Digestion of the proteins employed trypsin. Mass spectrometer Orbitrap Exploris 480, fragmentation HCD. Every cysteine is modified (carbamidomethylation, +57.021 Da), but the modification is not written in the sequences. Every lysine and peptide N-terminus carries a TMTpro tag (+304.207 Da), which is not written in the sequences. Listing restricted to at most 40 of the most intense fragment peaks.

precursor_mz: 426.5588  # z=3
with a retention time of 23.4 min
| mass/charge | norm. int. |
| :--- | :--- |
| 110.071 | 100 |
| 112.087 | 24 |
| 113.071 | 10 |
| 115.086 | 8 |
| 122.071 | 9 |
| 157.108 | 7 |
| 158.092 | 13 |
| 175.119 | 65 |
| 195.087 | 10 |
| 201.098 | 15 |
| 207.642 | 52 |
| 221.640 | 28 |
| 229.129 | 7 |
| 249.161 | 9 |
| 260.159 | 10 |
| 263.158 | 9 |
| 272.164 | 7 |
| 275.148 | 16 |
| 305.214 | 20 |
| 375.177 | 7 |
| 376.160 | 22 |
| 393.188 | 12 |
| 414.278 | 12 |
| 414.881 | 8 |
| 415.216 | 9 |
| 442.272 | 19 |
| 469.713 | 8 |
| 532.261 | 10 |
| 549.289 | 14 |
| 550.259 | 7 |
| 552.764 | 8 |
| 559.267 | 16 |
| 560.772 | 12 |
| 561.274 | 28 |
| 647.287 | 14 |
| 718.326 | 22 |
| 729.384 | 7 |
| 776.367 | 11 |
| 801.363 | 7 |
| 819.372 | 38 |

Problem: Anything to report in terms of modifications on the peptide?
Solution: Yes. Modification(s): dioxidation on W6.

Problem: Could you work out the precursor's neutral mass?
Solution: Multiplying (m/z − 1.00728) by 3 gives a neutral mass of 1276.655 Da.

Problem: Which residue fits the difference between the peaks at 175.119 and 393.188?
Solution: Here the gap is 218.069, a match for tryptophan (W) with dioxidation with its residue mass of 218.069.

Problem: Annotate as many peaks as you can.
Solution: 110.071 imm(H); 112.087 imm(R-NH3); 157.108 y1-H2O+; 158.092 y1-NH3+; 175.119 y1+; 221.640 b1++; 263.158 b2-H2O++; 272.164 b2++; 275.148 y3++; 305.214 whole tag; 375.177 y2-H2O+; 376.160 y2-NH3+; 393.188 y2+; 414.278 a1+; 442.272 b1+; 532.261 y3-NH3+; 549.289 y3+; 647.287 y4-NH3+; 718.326 y5-NH3+; 729.384 b4+; 819.372 y6-NH3+

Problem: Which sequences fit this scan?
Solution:
- HTADRW(+31.99)R [very likely, 90%]

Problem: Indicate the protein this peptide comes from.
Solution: Heat shock protein beta-1 (HSPB1, P04792), residues 90 to 96.